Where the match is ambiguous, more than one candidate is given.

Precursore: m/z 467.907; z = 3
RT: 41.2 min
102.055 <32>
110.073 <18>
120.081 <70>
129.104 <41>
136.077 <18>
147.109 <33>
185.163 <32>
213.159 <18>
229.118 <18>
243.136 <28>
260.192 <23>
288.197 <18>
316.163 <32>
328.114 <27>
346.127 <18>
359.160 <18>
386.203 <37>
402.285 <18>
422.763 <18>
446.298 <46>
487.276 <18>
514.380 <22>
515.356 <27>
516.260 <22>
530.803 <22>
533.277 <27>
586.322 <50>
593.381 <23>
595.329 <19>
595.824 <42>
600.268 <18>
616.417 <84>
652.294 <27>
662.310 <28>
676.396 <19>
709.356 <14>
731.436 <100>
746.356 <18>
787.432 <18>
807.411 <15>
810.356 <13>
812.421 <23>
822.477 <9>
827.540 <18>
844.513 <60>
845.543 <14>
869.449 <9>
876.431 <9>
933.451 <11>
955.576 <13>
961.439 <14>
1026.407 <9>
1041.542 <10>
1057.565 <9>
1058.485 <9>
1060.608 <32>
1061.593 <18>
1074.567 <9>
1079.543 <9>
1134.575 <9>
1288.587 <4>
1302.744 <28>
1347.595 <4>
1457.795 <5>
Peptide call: KGEAFEM(ox)FSVIK (very likely)
Theoretical neutral mass: 1400.7010 Da
Share of listed intensity explained: 21%
Source protein: Uncharacterized protein lgals4 isoform X3 (lgals4, A0A9R0BDJ3)
Taxon: Cyprinus carpio
Stretches of unproven order: K1-A4, M7-F8, S9-V10, I11-K12
Fragment annotation: 260.192 (y2), 446.298 (y4), 869.449 (y7), 386.203 (b4), 533.277 (b5), 662.310 (b6), 129.104 (y1-H2O), 1026.407 (b9-NH3), 102.055 (Imm-E), 120.081 (Imm-F)

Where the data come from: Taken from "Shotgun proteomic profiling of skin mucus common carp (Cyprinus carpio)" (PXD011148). Organism(s): Cyprinus carpio. Sample conditions: material: skin mucus; treatment: Ichthyophthirius multifiliis exposure by cohabitation; time: 1 day post-exposure; group: exposed 1 day. The sample was digested using trypsin. Instrument = TripleTOF 5600.